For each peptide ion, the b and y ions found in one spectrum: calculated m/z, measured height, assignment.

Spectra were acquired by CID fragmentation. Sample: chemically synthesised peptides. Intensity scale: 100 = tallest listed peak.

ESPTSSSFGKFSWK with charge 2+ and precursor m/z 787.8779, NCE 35
314.1347[1] b3
333.1921[5] y2
415.1823[1] b4
420.2242[6] y3
450.2423[1] y7++
493.7584[1] y8++
502.2144[1] b5
537.2744[1] y9++
567.2925[8] y4
578.2695[2] b11++
580.7904[1] y10++
589.2464[2] b6
631.3142[1] y11++
676.2784[3] b7
679.8406[100] y12++
695.3875[3] y5
714.8251[4] b13++
723.3566[21] y13++
752.4090[12] y6
823.3469[2] b8
880.3683[1] b9
899.4774[6] y7
986.5094[9] y8
1008.4633[3] b10
1073.5415[9] y9
1155.5317[4] b11
1160.5735[8] y10
1242.5637[3] b12
1261.6212[2] y11
1358.6740[2] y12
1428.6431[3] b13
1445.7059[1] y13

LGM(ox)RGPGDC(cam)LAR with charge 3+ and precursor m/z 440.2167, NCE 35
171.1128[4] b2
175.1190[2] y1
180.1237[1] y3++
237.6283[1] b4++
246.1561[6] y2
260.1390[2] y4++
266.1390[1] b5++
314.6654[2] b6++
317.6525[1] y5++
318.1482[1] b3
343.1761[2] b7++
346.1632[1] y6++
359.2401[10] y3
394.6896[5] y7++
400.6896[11] b8++
423.2003[2] y8++
474.2493[2] b4
480.7049[4] b9++
501.2509[10] y9++
519.2708[13] y4
531.2708[3] b5
572.7655[5] b11++
574.7686[46] y10++
603.2794[100] y11++
628.3235[1] b6
634.2977[4] y5
685.3450[1] b7
691.3192[4] y6
788.3719[1] y7
800.3719[1] b8
845.3934[1] y8
960.4026[1] b9

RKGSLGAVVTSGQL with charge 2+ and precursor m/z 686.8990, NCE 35
260.1605[3] y2
285.2033[3] b2
317.1819[4] y3
342.2248[3] b3
385.2376[2] b8++
404.2140[5] y4
429.2568[3] b4
434.7718[1] b9++
485.2956[4] b10++
505.2617[15] y5
528.8116[5] b11++
542.3409[6] b5
557.3224[9] b12++
599.3624[6] b6
604.3301[16] y6
608.8484[3] y13++
621.3517[100] b13++
670.3995[17] b7
703.3985[2] y7
769.4679[30] b8
774.4356[1] y8
831.4570[3] y9
868.5363[53] b9
944.5411[2] y10
969.5840[16] b10
1031.5731[1] y11
1056.6160[6] b11
1088.5946[2] y12
1113.6375[15] b12
1216.6896[1] y13
1241.6960[2] b13

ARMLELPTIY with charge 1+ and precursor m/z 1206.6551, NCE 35
359.1860[7] b3
396.2129[1] y3
472.2701[10] b4
493.2657[20] y4
601.3126[100] b5
606.3497[5] y5
714.3967[43] b6
811.4495[8] b7
848.4764[1] y7
912.4971[27] b8
979.5169[4] y8
1025.5812[69] b9
1135.6180[3] y9

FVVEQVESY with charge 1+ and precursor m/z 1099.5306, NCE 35
346.2125[4] b3
398.1558[1] y3
475.2551[13] b4
497.2242[1] y4
603.3137[36] b5
625.2828[10] y5
702.3821[85] b6
754.3254[13] y6
831.4247[81] b7
853.3938[10] y7
918.4567[100] b8
952.4622[2] y8

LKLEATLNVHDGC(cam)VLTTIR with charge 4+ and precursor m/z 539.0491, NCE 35
175.1190[3] y1
178.1388[1] b3++
195.1290[1] y3++
242.1863[7] b2
245.6528[4] y4++
278.1787[1] b5++
288.2030[5] y2
302.1949[6] y5++
351.7291[1] y6++
355.2704[3] b3
385.2445[7] b7++
389.2507[13] y3
391.2011[3] y10+++
424.2239[6] y11+++
431.2383[3] b12+++
431.7444[3] y7++
442.2660[7] b8++
460.2551[4] y8++
462.2383[3] y12+++
484.3130[8] b4
484.5819[8] b13+++
490.2984[71] y4
517.6047[15] b14+++
517.7686[15] y9++
533.6155[1] y14+++
555.2994[23] b15+++
555.3501[23] b5
557.2945[2] y15+++
560.3297[2] b10++
586.2980[8] y10++
588.9819[8] b16+++
603.3824[16] y5
622.6645[2] b17+++
635.8323[2] y11++
638.0034[4] y17+++
646.3539[5] b12++
660.3592[6] b18+++
692.8537[5] y12++
702.4509[12] y6
726.3692[54] b13++
749.3958[1] y13++
769.4818[2] b7
775.9034[100] b14++
832.4454[14] b15++
835.4382[1] y15++
862.4815[1] y7
882.9693[2] b16++
883.5247[2] b8
919.5030[1] y8
933.4931[1] b17++
956.5015[1] y17++
982.5931[1] b9
1020.5490[1] y18++
1034.5299[1] y9
1119.6521[1] b10